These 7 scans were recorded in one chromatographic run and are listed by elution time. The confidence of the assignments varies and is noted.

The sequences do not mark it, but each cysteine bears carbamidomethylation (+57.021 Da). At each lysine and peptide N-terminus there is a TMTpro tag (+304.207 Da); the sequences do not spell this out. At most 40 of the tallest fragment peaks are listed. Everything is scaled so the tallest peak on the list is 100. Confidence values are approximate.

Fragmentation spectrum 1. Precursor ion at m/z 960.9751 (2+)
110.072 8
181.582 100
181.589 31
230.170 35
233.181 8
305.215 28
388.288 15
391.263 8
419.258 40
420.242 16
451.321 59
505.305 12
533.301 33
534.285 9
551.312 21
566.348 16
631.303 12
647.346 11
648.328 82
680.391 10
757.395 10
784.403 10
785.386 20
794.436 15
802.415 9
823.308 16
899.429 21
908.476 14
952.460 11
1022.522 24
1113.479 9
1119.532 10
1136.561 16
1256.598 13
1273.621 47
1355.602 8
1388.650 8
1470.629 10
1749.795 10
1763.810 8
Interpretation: NNN(deam)HNNNNNDK
Assignment confidence: 0.95
Explained peaks: 451.321 (y1), 566.348 (y2), 680.391 (y3), 794.436 (y4), 908.476 (y5), 1022.522 (y6), 1136.561 (y7), 1273.621 (y8), 1388.650 (y9), 419.258 (b1), 533.301 (b2), 648.328 (b3), 785.386 (b4), 899.429 (b5), 1355.602 (b9), 1470.629 (b10), 1119.532 (y7-17), 1256.598 (y8-17), 631.303 (b3-17), 391.263 (a1), 505.305 (a2), 757.395 (a4), 952.460 (precursor-17(2+)), 110.072 (Imm-H), 305.215 (tag ion)

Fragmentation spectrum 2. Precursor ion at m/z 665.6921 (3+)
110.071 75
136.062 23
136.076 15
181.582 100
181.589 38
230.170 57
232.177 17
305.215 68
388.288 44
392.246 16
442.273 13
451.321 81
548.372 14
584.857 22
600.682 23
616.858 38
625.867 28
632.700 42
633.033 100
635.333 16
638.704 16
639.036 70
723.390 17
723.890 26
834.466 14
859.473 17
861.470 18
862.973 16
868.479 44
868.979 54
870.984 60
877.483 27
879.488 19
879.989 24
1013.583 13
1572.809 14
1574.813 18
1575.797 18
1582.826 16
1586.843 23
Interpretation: SNENT(ph)IISRGSK at M+1
Assignment confidence: 0.20
Alternatives: SNENTIISRGS(ph)K at M+1 (confidence 0.05)
Explained peaks (best match): 451.321 (y1), 392.246 (b1), 635.333 (b3), 723.390 (b11-98(2+)), 632.700 (precursor-98(3+)), 305.215 (tag ion), 633.033 (precursor-98(3+) iso1), 723.890 (b11-98(2+) iso1)

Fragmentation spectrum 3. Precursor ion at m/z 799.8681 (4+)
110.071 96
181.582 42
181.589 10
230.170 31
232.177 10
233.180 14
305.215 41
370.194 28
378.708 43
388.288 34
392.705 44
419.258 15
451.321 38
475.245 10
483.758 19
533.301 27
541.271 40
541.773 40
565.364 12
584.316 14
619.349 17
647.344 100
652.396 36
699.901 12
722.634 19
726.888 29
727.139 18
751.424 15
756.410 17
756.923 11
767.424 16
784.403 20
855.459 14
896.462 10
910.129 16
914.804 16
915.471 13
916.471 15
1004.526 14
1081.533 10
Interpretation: NNNHLS(ph)DIS(ph)QNS(ph)KEDSNK
Assignment confidence: 0.98
Explained peaks: 451.321 (y1), 565.364 (y2), 652.396 (y3), 767.424 (y4), 896.462 (y5), 419.258 (b1), 533.301 (b2), 647.344 (b3), 784.403 (b4), 392.705 (b4(2+)), 483.758 (b6-98(2+)), 1081.533 (b7-98), 541.271 (b7-98(2+)), 619.349 (a3), 756.410 (a4), 110.071 (Imm-H), 305.215 (tag ion), 541.773 (b7-98(2+) iso1)

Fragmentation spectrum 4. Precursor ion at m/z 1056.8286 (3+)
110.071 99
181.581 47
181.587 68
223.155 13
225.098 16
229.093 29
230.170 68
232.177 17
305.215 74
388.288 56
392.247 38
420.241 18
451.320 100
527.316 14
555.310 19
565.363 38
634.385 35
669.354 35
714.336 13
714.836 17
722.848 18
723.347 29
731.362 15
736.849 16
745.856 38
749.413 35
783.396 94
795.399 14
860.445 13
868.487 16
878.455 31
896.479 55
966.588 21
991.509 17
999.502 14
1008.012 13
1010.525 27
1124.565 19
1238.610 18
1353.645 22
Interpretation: SYNNINNNN(deam)HIFNNNVEDS(ph)NK at M+1
Assignment confidence: 0.80
Alternatives: SYNNINNN(deam)NHIFNNNVEDS(ph)NK at M+1 (confidence 0.05)
Explained peaks (best match): 451.320 (y1), 565.363 (y2), 392.247 (b1), 555.310 (b2), 669.354 (b3), 783.396 (b4), 896.479 (b5), 1010.525 (b6), 1124.565 (b7), 1238.610 (b8), 1353.645 (b9), 745.856 (b10(2+)), 634.385 (y3-98), 749.413 (y4-98), 736.849 (b10-18(2+)), 527.316 (a2), 868.487 (a5), 229.093 (int NN), 110.071 (Imm-H), 305.215 (tag ion)

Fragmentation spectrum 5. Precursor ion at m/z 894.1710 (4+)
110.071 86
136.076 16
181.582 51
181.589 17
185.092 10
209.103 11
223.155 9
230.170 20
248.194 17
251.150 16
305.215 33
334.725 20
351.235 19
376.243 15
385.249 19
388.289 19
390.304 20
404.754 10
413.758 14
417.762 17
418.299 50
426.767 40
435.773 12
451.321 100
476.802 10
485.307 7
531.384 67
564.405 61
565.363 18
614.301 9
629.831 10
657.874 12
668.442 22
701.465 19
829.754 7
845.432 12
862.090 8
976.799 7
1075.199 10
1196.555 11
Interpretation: ILHTTVQTDYSS(ph)NRS(ph)NCETEAHLK at M+1
Assignment confidence: 0.10
Alternatives: ILHTTVQTDYS(ph)S(ph)NRSNCETEAHLK at M+1 (confidence 0.10); ILHTTVQTDYS(ph)SNRS(ph)NCETEAHLK at M+1 (confidence 0.10); ILHTTVQT(ph)DYSSNRS(ph)NCETEAHLK at M+1 (confidence 0.05)
Explained peaks (best match): 451.321 (y1), 564.405 (y2), 701.465 (y3), 351.235 (y3(2+)), 418.299 (b1), 531.384 (b2), 668.442 (b3), 334.725 (b3(2+)), 385.249 (b4(2+)), 435.773 (b5(2+)), 485.307 (b6(2+)), 376.243 (b4-18(2+)), 426.767 (b5-18(2+)), 390.304 (a1), 209.103 (int AH), 223.155 (int LH-28), 251.150 (int LH), 110.071 (Imm-H), 136.076 (Imm-Y), 305.215 (tag ion)

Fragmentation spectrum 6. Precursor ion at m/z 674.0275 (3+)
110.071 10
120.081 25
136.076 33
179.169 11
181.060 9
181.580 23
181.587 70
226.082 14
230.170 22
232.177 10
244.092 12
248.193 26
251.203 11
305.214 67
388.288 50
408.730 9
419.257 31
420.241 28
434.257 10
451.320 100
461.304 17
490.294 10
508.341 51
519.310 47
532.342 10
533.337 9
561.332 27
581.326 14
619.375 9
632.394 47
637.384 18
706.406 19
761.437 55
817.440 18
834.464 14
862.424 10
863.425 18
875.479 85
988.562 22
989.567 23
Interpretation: DVLENLVQS(ph)EGK at M+1
Assignment confidence: 0.99
Explained peaks: 451.320 (y1), 508.341 (y2), 637.384 (y3), 420.241 (b1), 519.310 (b2), 632.394 (b3), 761.437 (b4), 875.479 (b5), 988.562 (b6), 619.375 (y3-18), 706.406 (y4-98), 834.464 (y5-98), 226.082 (int EN-18), 244.092 (int EN), 305.214 (tag ion), 989.567 (b6 iso1)

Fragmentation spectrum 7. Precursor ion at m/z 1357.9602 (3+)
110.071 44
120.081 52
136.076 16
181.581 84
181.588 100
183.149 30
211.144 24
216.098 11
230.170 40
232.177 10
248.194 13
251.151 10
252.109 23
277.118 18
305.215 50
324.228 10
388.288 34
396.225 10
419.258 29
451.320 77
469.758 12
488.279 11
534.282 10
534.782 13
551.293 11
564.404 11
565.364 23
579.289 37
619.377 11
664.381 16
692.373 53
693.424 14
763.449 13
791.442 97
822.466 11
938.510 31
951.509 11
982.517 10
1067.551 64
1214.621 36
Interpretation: NCLVFEFPIIHNTEEDS(ph)TEEDNTEEQNK at M+2
Assignment confidence: 0.30
Alternatives: NCLVFEFPIIHNTEEDSTEEDNT(ph)EEQNK at M+2 (confidence 0.25); NCLVFEFPIIHNT(ph)EEDSTEEDNTEEQNK at M+2 (confidence 0.15); NCLVFEFPIIHNTEEDST(ph)EEDNTEEQNK at M+2 (confidence 0.15)
Explained peaks (best match): 451.320 (y1), 565.364 (y2), 693.424 (y3), 822.466 (y4), 951.509 (y5), 419.258 (b1), 579.289 (b2), 692.373 (b3), 791.442 (b4), 938.510 (b5), 1067.551 (b6), 1214.621 (b7), 551.293 (a2), 664.381 (a3), 763.449 (a4), 183.149 (int PI-28), 211.144 (int PI), 216.098 (int NT), 251.151 (int IH), 252.109 (int HN), 277.118 (int FE), 324.228 (int PII), 110.071 (Imm-H), 120.081 (Imm-F), 305.215 (tag ion)

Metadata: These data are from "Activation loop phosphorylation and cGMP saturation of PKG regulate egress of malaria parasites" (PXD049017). Species of origin: Plasmodium falciparum 3D7. Recorded for this sample: strain: 3D7; material: schizonts; treatment: compound 2 for 2 h then washout for 15 min; extract: phosphopeptides (SMOAC TiO2 and Fe-NTA), high pH reversed-phase fraction; tmt mix: PKG-GFP control, pkg T695A and pkg T695E lines (rapamycin treated), 3 biological x 2 technical replicates; fraction: 4. The protein sample was treated with trypsin for digestion. Instrument = Orbitrap Eclipse; fragmentation = HCD.